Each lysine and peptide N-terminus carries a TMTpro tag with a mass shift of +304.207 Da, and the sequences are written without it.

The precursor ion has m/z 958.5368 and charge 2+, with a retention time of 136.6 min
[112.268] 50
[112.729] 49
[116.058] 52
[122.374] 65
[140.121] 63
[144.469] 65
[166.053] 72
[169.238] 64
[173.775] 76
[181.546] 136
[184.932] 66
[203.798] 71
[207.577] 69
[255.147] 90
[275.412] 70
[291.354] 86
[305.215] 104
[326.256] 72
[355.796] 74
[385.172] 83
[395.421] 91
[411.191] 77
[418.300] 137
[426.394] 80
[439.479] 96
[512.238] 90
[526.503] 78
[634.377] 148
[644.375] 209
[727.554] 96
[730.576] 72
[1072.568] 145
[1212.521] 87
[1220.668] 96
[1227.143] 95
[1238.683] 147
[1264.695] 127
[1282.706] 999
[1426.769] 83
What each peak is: 1282.706 is y12 | 644.375 is y6 | 634.377 is b3 | 1072.568 is y10 | 418.300 is b1 | 1264.695 is y12-H2O | 305.215 is tag ion | 255.147 is y2-NH3
Peptide candidates: {"LTDPIPTTETSIAPR": "90%"}
Elemental formula: C78[13C]7H143N19[15N]2O28
Bond coverage: 4 of 14
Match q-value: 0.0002
Precursor neutral mass: 1915.059 Da
Stretches of unproven order: T2-D3, P4-I5, P6-E9, T10-R15

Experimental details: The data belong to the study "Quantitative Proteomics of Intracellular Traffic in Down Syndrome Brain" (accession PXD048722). Material from Mus musculus was analysed. The digest was prepared with trypsin. Acquisition was done on Orbitrap Fusion.